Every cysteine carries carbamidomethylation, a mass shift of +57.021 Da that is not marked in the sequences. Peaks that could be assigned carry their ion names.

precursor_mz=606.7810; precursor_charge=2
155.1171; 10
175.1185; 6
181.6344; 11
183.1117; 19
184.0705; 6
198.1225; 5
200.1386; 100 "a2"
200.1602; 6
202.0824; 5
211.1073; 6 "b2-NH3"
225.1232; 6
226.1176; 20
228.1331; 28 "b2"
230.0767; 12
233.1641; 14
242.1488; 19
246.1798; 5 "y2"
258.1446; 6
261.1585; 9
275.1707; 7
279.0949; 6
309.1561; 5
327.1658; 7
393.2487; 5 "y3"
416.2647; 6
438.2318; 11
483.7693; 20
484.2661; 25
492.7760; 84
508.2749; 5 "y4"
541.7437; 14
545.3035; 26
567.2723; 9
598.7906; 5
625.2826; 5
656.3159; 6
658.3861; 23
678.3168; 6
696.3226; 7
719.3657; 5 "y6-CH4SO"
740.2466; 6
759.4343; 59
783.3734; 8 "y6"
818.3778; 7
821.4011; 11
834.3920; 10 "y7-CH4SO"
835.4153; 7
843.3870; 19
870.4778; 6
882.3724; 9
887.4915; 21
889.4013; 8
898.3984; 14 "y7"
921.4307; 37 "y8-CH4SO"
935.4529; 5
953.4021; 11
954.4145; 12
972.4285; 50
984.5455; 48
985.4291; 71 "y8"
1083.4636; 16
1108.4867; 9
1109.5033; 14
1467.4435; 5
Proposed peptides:
* NLSDQM[+15.9949]DFVK (confidence 99%)
Precursor mass error: -1.5 ppm
Bonds covered: 6 of 9
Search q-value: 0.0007
Taxon: Saccharomyces cerevisiae
Cleavage: one end was not made by the enzyme

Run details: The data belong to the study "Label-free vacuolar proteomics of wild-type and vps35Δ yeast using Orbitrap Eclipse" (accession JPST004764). Sample origin: Saccharomyces cerevisiae. The sample: strain: BY4741; material: isolated vacuoles; genotype: wild type; time: stationary phase. Digestion protease: trypsin. Mass spectrometer Orbitrap Eclipse, fragmentation HCD.